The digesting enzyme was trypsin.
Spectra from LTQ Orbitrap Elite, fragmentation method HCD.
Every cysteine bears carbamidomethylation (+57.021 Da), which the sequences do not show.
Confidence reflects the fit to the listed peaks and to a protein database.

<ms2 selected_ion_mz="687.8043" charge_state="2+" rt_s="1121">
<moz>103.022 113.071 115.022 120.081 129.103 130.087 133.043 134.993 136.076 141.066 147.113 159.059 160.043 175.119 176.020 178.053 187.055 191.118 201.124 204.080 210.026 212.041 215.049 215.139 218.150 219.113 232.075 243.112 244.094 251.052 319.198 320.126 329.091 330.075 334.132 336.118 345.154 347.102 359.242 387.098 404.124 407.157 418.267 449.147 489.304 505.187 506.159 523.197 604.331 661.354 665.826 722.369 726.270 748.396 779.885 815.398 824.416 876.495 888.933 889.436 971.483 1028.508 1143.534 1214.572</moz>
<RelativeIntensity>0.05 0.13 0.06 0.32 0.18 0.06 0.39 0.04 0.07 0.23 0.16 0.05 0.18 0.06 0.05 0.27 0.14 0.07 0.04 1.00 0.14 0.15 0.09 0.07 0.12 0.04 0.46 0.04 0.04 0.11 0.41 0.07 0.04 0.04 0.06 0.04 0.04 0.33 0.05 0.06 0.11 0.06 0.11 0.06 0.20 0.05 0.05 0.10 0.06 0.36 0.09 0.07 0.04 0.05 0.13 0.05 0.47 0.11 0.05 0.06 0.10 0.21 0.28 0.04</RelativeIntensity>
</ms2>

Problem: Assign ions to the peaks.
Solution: 147.113 is y1, 218.150 is y2, 319.198 is y3, 418.267 is y4, 489.304 is y5, 604.331 is y6, 661.354 is y7, 824.416 is y8, 971.483 is y9, 1028.508 is y10, 1143.534 is y11, 1214.572 is y12, 232.075 is b2, 347.102 is b3, 404.124 is b4, 129.103 is y1-H2O, 130.087 is y1-NH3, 201.124 is y2-NH3, 329.091 is b3-H2O, 133.043 is a1, 204.080 is a2, 244.094 is int(ADG), 320.126 is int(DGF), 336.118 is int(YGD), 407.157 is int(YGDA), 120.081 is F immonium, 136.076 is Y immonium

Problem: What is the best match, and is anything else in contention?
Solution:
1. CADGFYGDAVTAK: 0.99

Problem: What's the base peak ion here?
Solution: mz=204.080; ion=a2; description=the first 2 residues (CA), charge 1+, minus CO

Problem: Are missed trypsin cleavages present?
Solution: No site was missed.

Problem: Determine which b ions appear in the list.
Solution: b2, b3 and b4.